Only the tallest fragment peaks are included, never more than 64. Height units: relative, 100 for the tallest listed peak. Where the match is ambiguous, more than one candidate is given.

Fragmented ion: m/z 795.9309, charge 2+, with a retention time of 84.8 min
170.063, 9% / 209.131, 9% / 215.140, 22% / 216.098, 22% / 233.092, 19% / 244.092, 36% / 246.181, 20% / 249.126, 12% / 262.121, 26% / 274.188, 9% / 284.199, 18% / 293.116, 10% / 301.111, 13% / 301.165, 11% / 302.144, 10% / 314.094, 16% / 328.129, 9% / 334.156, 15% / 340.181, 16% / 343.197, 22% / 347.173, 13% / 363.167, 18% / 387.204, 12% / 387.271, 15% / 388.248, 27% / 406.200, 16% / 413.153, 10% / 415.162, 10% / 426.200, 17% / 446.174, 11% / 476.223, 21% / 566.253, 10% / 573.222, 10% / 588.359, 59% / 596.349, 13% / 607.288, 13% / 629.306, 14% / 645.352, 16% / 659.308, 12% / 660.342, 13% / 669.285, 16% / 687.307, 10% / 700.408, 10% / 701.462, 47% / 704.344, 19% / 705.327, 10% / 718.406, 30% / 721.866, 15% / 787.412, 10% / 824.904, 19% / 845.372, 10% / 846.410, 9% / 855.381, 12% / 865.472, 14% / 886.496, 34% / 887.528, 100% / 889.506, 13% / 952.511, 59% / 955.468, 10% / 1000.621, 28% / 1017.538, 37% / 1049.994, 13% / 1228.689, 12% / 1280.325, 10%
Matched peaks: 246.181 y2, 262.121 b2, 343.197 SLAA internal, 363.167 b3, 387.204 WIS internal, 388.248 y4, 687.307 b6-NH3, 701.462 y7, 704.344 b6, 787.412 parent-NH3²⁺, 887.528 y8, 1000.621 y9, 1228.689 y11
Suggested sequence: FNTNNLWISLAAVK [secure]
Molecular formula: C74H115N19O20; Theoretical neutral mass: 1589.8566 Da; Cleavages seen: 7 of 13; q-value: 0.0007; Protein match: UTP--glucose-1-phosphate uridylyltransferase (Ugp2, A0A9K3Y8H8); Location: 327-340; Taxon: Rattus norvegicus; Measured neutral mass: 1589.847 Da; Termini: one end was not made by the enzyme; Order not fixed by the main ion series: F1-N2, I8-L10, V13-K14

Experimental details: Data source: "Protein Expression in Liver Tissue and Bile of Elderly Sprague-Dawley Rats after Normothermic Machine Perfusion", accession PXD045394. Organism(s): Rattus norvegicus. Protease used: trypsin. The data come from impact II.